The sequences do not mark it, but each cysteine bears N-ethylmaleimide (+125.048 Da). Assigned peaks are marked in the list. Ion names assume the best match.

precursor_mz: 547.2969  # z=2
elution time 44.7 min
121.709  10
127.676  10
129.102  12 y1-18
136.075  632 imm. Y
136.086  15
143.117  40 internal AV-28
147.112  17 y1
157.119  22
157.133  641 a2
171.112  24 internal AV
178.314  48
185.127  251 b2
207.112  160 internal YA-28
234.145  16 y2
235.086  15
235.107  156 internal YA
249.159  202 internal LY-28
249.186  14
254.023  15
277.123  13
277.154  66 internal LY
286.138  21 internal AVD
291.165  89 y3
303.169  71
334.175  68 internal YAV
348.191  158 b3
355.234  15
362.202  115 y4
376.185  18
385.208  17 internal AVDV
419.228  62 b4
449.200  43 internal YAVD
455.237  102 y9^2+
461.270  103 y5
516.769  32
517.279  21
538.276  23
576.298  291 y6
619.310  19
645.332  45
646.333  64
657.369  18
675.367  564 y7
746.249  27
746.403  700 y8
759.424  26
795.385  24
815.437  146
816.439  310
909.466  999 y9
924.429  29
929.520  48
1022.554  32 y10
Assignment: ALYAVDVAGSK (confidence 0.99)
PTMs: none
Backbone bonds with an ion: 10 of 10
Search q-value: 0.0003

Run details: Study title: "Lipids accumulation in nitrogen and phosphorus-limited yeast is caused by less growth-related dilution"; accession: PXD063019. The study's record names Yarrowia lipolytica and Rhodotorula toruloides. Sample conditions: strain: IFO0880; material: cells; method: label-free data-dependent acquisition, Orbitrap Fusion Lumos. The enzyme used for digestion was trypsin. Which fragmentation method? HCD.